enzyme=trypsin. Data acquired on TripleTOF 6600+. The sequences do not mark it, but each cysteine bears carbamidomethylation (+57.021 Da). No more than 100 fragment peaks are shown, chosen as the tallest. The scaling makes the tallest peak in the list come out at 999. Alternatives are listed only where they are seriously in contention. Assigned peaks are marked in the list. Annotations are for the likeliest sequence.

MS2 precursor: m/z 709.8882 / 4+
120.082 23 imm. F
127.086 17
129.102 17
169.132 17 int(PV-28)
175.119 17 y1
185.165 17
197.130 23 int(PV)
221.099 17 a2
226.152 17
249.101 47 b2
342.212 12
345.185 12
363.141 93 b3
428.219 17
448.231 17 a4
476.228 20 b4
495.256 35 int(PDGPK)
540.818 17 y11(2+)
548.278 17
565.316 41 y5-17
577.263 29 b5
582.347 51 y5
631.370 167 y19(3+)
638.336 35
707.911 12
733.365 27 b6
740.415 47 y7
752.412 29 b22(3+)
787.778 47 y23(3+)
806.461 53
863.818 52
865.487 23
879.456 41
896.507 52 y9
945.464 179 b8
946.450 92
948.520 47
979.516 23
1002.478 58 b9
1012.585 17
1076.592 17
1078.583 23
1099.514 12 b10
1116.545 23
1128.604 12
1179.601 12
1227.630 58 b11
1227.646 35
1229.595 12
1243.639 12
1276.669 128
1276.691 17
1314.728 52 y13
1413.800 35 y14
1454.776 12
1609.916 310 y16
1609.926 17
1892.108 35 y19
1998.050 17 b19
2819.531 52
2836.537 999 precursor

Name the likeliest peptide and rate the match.
(-17.03)-QHNLTRPDGPKPVVSFIAGVSAPPGRR
ID confidence: 0.99
Other candidates: none found

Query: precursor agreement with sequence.
m/z (calc) = 709.8887; error = -0.7 ppm.

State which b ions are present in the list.
b2, b3, b4, b5, b6, b8, b9, b10, b11, b19 and b22.

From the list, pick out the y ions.
y1, y5, y7, y9, y11, y13, y14, y16, y19 and y23.

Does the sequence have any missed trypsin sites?
Missed cleavage count: 1; located after R26.